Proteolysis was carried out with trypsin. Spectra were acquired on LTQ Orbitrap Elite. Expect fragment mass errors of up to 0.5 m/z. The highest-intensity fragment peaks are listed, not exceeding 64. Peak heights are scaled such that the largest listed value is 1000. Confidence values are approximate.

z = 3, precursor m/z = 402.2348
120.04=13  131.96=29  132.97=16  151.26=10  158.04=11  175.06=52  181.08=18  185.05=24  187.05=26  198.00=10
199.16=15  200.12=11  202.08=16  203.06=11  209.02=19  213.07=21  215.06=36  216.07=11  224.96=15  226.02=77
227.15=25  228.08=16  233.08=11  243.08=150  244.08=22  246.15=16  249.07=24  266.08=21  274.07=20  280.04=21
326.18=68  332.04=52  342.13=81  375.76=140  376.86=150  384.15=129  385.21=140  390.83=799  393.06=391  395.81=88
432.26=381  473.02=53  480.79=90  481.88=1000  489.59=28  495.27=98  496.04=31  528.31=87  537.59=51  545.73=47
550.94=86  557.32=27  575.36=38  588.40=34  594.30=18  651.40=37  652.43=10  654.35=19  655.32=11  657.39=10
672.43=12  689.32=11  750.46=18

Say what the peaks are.
mz,ion
651.40,y5
326.18,y5²⁺
375.76,y6²⁺
432.26,y7²⁺
481.88,y8²⁺
545.73,y9²⁺
243.08,b2
342.13,b3
226.02,b2-NH3
215.06,a2
652.43,y5 13C

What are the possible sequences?
NQVLVFVHSR[Label:13C(6)] (near certain)

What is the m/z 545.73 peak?
That's y9²⁺ at m/z 545.73, in other words the last 9 residues (QVLVFVHSR), charge 2+.

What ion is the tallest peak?
For m/z 481.88, the assignment is y8²⁺: the last 8 residues (VLVFVHSR), charge 2+.